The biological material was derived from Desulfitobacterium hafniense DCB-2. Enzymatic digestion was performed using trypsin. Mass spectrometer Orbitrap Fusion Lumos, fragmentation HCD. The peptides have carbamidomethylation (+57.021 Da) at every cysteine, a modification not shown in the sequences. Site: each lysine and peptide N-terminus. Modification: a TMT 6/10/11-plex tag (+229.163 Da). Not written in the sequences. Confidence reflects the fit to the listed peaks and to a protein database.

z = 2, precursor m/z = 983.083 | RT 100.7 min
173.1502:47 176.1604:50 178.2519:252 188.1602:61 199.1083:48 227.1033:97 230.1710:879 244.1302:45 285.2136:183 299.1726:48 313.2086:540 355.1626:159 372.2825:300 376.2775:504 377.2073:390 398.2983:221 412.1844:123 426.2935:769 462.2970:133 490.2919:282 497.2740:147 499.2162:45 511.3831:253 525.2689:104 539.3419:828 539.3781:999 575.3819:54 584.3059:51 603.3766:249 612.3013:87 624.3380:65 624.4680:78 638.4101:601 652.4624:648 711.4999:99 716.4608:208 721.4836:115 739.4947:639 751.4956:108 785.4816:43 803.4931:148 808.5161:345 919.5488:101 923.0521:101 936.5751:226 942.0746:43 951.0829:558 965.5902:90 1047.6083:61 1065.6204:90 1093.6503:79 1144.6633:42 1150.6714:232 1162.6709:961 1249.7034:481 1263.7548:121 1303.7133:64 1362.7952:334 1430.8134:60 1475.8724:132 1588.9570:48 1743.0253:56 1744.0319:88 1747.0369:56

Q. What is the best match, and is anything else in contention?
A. {"M[+15.9949]IILSPEQGIVYK": "99%"}

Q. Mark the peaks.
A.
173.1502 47 unassigned
176.1604 50 unassigned
178.2519 252 unassigned
188.1602 61 unassigned
199.1083 48 int. PE-CO
227.1033 97 int. PE
230.1710 879 whole tag
244.1302 45 unassigned
285.2136 183 unassigned
299.1726 48 int. QGI
313.2086 540 unassigned
355.1626 159 int. PEQ
372.2825 300 unassigned
376.2775 504 y1
377.2073 390 b1
398.2983 221 unassigned
412.1844 123 int. PEQG
426.2935 769 b2-CH4SO
462.2970 133 a2
490.2919 282 b2
497.2740 147 unassigned
499.2162 45 unassigned
511.3831 253 unassigned
525.2689 104 int. PEQGI
539.3419 828 y2
539.3781 999 b3-CH4SO
575.3819 54 a3
584.3059 51 unassigned
603.3766 249 b3
612.3013 87 unassigned
624.3380 65 int. PEQGIV
624.4680 78 unassigned
638.4101 601 y3
652.4624 648 b4-CH4SO
711.4999 99 unassigned
716.4608 208 b4
721.4836 115 unassigned
739.4947 639 b5-CH4SO
751.4956 108 y4
785.4816 43 b5-H2O
803.4931 148 b5
808.5161 345 y5
919.5488 101 y6-NH3
923.0521 101 unassigned
936.5751 226 y6
942.0746 43 unassigned
951.0829 558 p-CH4SO^2
965.5902 90 b7-CH4SO
1047.6083 61 y7-H2O
1065.6204 90 y7
1093.6503 79 b8-CH4SO
1144.6633 42 y8-H2O
1150.6714 232 b9-CH4SO
1162.6709 961 y8
1249.7034 481 y9
1263.7548 121 b10-CH4SO
1303.7133 64 unassigned
1362.7952 334 y10
1430.8134 60 unassigned
1475.8724 132 y11
1588.9570 48 y12
1743.0253 56 unassigned
1744.0319 88 unassigned
1747.0369 56 unassigned

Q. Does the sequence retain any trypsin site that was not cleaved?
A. No missed cleavages.

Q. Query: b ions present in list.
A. b1, b2, b3, b4 and b5.

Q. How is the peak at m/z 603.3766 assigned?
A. What appears at m/z 603.3766 is b3, namely the first 3 residues (MII), charge 1+.